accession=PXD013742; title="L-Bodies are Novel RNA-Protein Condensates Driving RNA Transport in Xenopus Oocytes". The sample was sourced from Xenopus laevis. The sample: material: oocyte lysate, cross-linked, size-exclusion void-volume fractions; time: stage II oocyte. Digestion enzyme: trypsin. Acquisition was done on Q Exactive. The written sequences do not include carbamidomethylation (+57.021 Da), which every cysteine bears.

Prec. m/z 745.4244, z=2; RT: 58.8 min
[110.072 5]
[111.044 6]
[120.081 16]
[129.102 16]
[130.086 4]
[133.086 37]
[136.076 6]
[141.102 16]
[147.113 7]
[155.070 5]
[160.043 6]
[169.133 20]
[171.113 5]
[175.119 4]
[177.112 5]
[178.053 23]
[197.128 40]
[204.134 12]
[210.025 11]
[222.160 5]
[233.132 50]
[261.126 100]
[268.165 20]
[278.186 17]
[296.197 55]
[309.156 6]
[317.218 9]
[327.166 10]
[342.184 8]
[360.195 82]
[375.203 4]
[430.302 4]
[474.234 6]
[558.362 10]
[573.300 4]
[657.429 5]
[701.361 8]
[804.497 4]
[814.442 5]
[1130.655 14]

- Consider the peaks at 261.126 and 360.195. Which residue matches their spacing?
  The match is valine (V): gap 99.069, residue mass 99.068.

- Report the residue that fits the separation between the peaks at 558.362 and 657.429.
  Subtraction gives 99.067, which matches the residue mass of valine (V) (99.068).

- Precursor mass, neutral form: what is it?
  1488.834 Da, which is the difference m/z − 1.00728 multiplied by 2.

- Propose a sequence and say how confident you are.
  M[Oxidation]LVPTQFVGAIIGK - confident, 99%

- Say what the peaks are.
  {"y1": 147.113, "y2": 204.134, "y3": 317.218, "y4": 430.302, "y6": 558.362, "y7": 657.429, "y8": 804.497, "y11": 1130.655, "b2": 261.126, "b3": 360.195, "y1-18": 129.102, "y1-17": 130.086, "b2-64": 197.128, "b3-64": 296.197, "b3-18": 342.184, "a2": 233.132, "IG internal": 171.113, "PTQ-18 internal": 309.156, "PTQ internal": 327.166, "QFV internal": 375.203, "PTQF internal": 474.234, "PTQFV internal": 573.300, "immonium F": 120.081}

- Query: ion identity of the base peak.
  For m/z 261.126, the assignment is b2: the first 2 residues (ML), charge 1+.